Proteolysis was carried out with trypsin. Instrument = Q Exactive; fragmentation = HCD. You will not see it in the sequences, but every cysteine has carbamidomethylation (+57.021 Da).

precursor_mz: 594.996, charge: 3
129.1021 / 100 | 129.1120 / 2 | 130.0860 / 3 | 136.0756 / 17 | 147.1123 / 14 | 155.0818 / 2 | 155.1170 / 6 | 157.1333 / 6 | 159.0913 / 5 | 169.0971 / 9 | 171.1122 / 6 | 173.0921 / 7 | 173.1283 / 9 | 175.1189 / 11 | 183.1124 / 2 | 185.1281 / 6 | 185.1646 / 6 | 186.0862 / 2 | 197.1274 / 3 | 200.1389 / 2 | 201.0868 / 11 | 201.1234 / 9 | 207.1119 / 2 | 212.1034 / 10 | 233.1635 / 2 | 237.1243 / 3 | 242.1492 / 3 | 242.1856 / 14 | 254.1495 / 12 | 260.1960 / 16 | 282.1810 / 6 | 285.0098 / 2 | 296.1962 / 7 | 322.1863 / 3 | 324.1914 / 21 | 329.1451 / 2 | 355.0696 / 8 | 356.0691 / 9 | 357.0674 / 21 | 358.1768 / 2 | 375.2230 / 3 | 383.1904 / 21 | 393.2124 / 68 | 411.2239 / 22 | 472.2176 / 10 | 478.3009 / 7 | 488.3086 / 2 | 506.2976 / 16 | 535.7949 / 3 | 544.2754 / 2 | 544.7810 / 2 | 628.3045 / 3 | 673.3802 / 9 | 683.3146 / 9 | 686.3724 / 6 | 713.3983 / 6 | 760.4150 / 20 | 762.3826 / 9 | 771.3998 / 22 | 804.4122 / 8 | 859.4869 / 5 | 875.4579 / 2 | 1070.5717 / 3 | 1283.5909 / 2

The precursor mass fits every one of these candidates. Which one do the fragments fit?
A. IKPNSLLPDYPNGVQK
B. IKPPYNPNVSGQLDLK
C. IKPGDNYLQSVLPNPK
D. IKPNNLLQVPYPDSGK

The answer is B, IKPPYNPNVSGQLDLK. Compare the matched b and y ions: 3 for A, 12 for B, 4 for C and 3 for D.

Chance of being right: 0.99
Peak identities:
- 129.1021: y1-18
- 771.3998: y14^2+
- 760.4150: y7
- 136.0756: imm. Y
- 260.1960: y2
- 242.1856: b2
- 147.1123: y1
- 472.2176: int(PPYN)
- 683.3146: int(PPYNPN)
- 673.3802: y6
- 713.3983: b6
- 859.4869: y8
- 375.2230: y3
- 1070.5717: y10
- 130.0860: y1-17
- 535.7949: y10^2+
- 358.1768: int(PPY)
- 488.3086: y4